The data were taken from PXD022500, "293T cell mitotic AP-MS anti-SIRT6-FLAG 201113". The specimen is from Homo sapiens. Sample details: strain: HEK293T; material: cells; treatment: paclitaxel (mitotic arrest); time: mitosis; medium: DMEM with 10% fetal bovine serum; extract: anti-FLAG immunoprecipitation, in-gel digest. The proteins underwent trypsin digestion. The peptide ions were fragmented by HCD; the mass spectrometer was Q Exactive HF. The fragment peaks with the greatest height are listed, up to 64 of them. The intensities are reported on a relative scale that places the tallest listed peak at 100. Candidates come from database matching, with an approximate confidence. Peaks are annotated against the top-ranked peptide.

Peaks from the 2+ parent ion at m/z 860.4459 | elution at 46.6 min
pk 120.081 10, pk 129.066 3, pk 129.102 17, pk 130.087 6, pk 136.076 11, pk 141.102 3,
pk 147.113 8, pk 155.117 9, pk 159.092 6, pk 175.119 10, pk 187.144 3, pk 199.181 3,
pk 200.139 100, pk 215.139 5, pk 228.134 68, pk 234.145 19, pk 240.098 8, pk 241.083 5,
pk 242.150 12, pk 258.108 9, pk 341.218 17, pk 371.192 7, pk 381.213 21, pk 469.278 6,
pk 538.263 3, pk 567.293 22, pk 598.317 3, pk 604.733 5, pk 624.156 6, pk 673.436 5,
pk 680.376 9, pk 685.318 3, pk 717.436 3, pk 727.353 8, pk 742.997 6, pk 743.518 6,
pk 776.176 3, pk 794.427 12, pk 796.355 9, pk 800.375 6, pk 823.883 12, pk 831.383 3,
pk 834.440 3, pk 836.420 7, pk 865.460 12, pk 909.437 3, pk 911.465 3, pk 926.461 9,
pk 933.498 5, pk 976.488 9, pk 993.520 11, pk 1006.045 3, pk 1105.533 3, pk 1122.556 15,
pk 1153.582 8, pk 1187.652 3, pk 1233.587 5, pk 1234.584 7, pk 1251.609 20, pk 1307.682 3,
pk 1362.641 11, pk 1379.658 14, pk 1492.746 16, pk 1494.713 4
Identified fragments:
* 120.081 = F immonium
* 129.066 = b1+
* 129.102 = y1-H2O+
* 130.087 = y1-NH3+
* 147.113 = y1+
* 159.092 = W immonium
* 200.139 = a2+
* 228.134 = b2+
* 234.145 = y2+
* 240.098 = internal QE-H2O
* 242.150 = internal LQ
* 258.108 = internal QE
* 341.218 = b3+
* 371.192 = internal LQE
* 381.213 = y3+
* 469.278 = b4+
* 567.293 = y4+
* 598.317 = b5+
* 680.376 = y5+
* 727.353 = b6+
* 794.427 = y6+
* 865.460 = y7+
* 909.437 = b8-NH3+
* 926.461 = b8+
* 976.488 = y8-NH3+
* 993.520 = y8+
* 1105.533 = y9-NH3+
* 1122.556 = y9+
* 1153.582 = b10+
* 1233.587 = y10-H2O+
* 1234.584 = y10-NH3+
* 1251.609 = y10+
* 1362.641 = y11-NH3+
* 1379.658 = y11+
* 1492.746 = y12+
What it could be:
  [Carbamidomethyl]-AVLQEEQANLWFSK | 0.80
  anything else | 0.20
Precursor neutral mass: 1718.877 Da